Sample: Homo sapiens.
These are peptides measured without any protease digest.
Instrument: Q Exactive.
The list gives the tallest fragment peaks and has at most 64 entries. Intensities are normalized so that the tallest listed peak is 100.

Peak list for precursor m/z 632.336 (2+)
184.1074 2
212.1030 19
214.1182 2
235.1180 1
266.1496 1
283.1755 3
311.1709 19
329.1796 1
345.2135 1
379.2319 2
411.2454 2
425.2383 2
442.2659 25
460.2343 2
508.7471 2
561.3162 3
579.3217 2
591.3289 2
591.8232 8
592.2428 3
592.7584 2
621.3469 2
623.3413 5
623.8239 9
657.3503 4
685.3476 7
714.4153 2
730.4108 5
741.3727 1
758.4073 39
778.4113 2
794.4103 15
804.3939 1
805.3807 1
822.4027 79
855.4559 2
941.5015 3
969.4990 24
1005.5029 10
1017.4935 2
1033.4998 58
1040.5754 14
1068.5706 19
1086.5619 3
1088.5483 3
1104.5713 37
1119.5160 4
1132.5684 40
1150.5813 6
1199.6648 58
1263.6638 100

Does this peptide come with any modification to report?
Yes, as follows: oxidation on M5.

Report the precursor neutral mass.
From (m/z − 1.00728) × 2 we get 1262.657 Da.

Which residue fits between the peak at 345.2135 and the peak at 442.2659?
The distance between the peaks is 97.0524, which fits the residue mass of proline (P), 97.0528.

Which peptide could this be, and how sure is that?
APRNM(+15.99)VHPNVI - 99%

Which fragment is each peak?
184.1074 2 ?
212.1030 19 ?
214.1182 2 ?
235.1180 1 ?
266.1496 1 ?
283.1755 3 ?
311.1709 19 int(PNV)
329.1796 1 ?
345.2135 1 y3
379.2319 2 ?
411.2454 2 ?
425.2383 2 y4-NH3
442.2659 25 y4
460.2343 2 b8++
508.7471 2 ?
561.3162 3 ?
579.3217 2 y5
591.3289 2 ?
591.8232 8 ?
592.2428 3 ?
592.7584 2 ?
621.3469 2 b6-CH4SO
623.3413 5 ?
623.8239 9 precursor-NH3++
657.3503 4 a6
685.3476 7 b6
714.4153 2 ?
730.4108 5 ?
741.3727 1 ?
758.4073 39 b7-CH4SO
778.4113 2 ?
794.4103 15 a7
804.3939 1 b7-H2O
805.3807 1 b7-NH3
822.4027 79 b7
855.4559 2 b8-CH4SO
941.5015 3 ?
969.4990 24 b9-CH4SO
1005.5029 10 a9
1017.4935 2 ?
1033.4998 58 b9
1040.5754 14 ?
1068.5706 19 b10-CH4SO
1086.5619 3 ?
1088.5483 3 ?
1104.5713 37 a10
1119.5160 4 ?
1132.5684 40 b10
1150.5813 6 ?
1199.6648 58 ?
1263.6638 100 precursor

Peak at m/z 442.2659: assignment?
The signal at m/z 442.2659 corresponds to y4, namely the last 4 residues (PNVI), charge 1+.

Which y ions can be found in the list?
y3, y4 and y5.

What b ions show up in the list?
b6, b7, b8, b9 and b10.

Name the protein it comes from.
Sequestosome-1 (SQSTM1, Q13501), residues 117 to 127.